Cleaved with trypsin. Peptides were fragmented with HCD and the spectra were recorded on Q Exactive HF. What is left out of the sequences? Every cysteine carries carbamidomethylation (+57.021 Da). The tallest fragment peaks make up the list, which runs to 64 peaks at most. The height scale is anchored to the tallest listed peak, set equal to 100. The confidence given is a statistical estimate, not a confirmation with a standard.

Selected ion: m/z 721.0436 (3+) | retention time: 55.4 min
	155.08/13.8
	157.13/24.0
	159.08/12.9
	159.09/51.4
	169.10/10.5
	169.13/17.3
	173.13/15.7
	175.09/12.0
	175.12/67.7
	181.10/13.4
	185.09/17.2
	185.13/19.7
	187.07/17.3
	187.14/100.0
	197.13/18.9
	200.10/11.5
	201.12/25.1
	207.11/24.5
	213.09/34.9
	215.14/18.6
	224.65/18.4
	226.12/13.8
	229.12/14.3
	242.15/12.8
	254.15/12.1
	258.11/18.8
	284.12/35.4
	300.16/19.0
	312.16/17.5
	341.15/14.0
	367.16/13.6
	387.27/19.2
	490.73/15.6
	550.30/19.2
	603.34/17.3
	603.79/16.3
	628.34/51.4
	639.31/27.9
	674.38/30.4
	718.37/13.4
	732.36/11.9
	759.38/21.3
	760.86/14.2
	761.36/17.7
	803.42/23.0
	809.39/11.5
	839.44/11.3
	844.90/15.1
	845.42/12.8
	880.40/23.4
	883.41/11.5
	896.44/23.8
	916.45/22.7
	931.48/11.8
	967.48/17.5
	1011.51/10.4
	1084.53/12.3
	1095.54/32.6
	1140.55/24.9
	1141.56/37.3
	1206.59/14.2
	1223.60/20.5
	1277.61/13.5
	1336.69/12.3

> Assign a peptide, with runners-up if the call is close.
VPDATLEVIQGAAHMPNLER (prob. 0.99)

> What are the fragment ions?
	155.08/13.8 ?
	157.13/24.0 ?
	159.08/12.9 ?
	159.09/51.4 ?
	169.10/10.5 ?
	169.13/17.3 a2
	173.13/15.7 ?
	175.09/12.0 ?
	175.12/67.7 y1
	181.10/13.4 ?
	185.09/17.2 ?
	185.13/19.7 ?
	187.07/17.3 ?
	187.14/100.0 ?
	197.13/18.9 b2
	200.10/11.5 GAA internal
	201.12/25.1 ?
	207.11/24.5 ?
	213.09/34.9 ?
	215.14/18.6 ?
	224.65/18.4 ?
	226.12/13.8 ?
	229.12/14.3 ?
	242.15/12.8 ?
	254.15/12.1 ?
	258.11/18.8 ?
	284.12/35.4 PDA internal
	300.16/19.0 ?
	312.16/17.5 b3
	341.15/14.0 ?
	367.16/13.6 ?
	387.27/19.2 ?
	490.73/15.6 ?
	550.30/19.2 ?
	603.34/17.3 ?
	603.79/16.3 y11-NH3 2+
	628.34/51.4 y5
	639.31/27.9 ?
	674.38/30.4 ?
	718.37/13.4 y13 2+
	732.36/11.9 ?
	759.38/21.3 y6
	760.86/14.2 ?
	761.36/17.7 ?
	803.42/23.0 ?
	809.39/11.5 ?
	839.44/11.3 y15 2+
	844.90/15.1 ?
	845.42/12.8 ?
	880.40/23.4 ?
	883.41/11.5 ?
	896.44/23.8 y7
	916.45/22.7 ?
	931.48/11.8 ?
	967.48/17.5 y8
	1011.51/10.4 ?
	1084.53/12.3 ?
	1095.54/32.6 y10
	1140.55/24.9 ?
	1141.56/37.3 ?
	1206.59/14.2 y11-NH3
	1223.60/20.5 y11
	1277.61/13.5 ?
	1336.69/12.3 y12